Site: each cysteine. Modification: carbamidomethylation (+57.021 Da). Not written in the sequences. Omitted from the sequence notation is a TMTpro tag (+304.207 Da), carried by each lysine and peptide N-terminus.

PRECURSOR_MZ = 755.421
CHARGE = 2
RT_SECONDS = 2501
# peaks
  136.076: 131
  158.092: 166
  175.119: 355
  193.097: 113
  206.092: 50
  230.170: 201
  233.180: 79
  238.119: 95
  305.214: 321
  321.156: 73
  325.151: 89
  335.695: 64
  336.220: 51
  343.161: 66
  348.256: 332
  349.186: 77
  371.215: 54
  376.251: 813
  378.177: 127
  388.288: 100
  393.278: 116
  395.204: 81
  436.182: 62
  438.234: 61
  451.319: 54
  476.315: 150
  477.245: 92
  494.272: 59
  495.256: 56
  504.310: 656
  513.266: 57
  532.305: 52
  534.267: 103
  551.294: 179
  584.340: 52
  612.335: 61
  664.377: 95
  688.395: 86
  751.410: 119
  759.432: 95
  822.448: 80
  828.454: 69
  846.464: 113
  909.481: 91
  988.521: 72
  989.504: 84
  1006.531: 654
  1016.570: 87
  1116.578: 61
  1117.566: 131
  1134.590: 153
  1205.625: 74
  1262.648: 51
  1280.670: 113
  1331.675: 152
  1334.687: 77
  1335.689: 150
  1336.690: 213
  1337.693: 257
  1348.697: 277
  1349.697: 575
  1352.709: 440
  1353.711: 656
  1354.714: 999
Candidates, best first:
1. AQPSASLGVGYR, confident
Mods: only the fixed ones
Elemental formula: C60[13C]7H109N17[15N]2O20
Calculated monoisotopic mass: 1508.8272 Da
Matched intensity: 52%
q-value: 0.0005
Measured neutral mass: 1508.827 Da
Annotated peaks: {"136.076": "imm Y", "158.092": "y1-NH3", "175.119": "y1", "305.214": "tag ion", "321.156": "y2-NH3", "343.161": "internal PSAS", "348.256": "a1", "376.251": "b1", "378.177": "y3-NH3", "395.204": "y3", "476.315": "a2", "477.245": "y4-NH3", "494.272": "y4", "495.256": "y10-NH3++", "504.310": "b2", "513.266": "internal PSASLG", "534.267": "y5-NH3", "551.294": "y5", "584.340": "b3-NH3", "664.377": "y6", "688.395": "b4", "751.410": "y7", "759.432": "b5", "822.448": "y8", "828.454": "b6-H2O", "846.464": "b6", "909.481": "y9", "988.521": "y10-H2O", "989.504": "y10-NH3", "1006.531": "y10", "1016.570": "b8", "1116.578": "y11-H2O", "1117.566": "y11-NH3", "1134.590": "y11"}

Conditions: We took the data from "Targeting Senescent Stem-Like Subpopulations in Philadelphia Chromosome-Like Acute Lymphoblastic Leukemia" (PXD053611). Species of origin: Mus musculus. The sample: run type: fraction series; material: leukemia cells from xenograft; health: CRLF2-rearranged Ph-like B-cell acute lymphoblastic leukemia; treatment: ruxolitinib in vivo; extract: TiO2 phosphopeptide enrichment; mixed channels: ruxolitinib 0, 3, 7, 28, 56 days in two xenograft models; fraction: 2. The digest was prepared with trypsin. The spectra come from Q Exactive HF, and fragmentation was by HCD.